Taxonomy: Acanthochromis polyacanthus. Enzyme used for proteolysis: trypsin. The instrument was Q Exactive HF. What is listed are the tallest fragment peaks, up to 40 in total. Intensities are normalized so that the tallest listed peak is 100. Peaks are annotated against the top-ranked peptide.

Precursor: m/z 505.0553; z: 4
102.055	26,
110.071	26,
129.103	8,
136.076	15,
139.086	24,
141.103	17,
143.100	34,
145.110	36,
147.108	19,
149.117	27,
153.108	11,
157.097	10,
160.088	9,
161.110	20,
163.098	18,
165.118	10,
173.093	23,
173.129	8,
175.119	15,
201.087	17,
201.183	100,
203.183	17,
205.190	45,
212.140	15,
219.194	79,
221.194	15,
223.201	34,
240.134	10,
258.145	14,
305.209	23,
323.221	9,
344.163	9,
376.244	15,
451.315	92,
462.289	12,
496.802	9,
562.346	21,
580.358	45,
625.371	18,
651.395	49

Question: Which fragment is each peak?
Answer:
y1 +K(+304.21): 451.315
y2 +E: 580.358
y3 +A: 651.395
b1 +(+304.21)-A: 376.244
b3^2+ +K(+304.21)D: 462.289
y2-H2O: 562.346
b4-H2O^2+: 496.802
b7-H2O^2+: 625.371
int(VGT-H2O): 240.134
int(VGT): 258.145
immonium E: 102.055
intact tag: 305.209

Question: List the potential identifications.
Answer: (+304.21)-AK(+304.21)DSVGTVAEK(+304.21) (prob. 99%)

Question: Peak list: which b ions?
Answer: b1 and b3.

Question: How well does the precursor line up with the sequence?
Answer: Expected m/z 505.0569; deviation -3.1 ppm.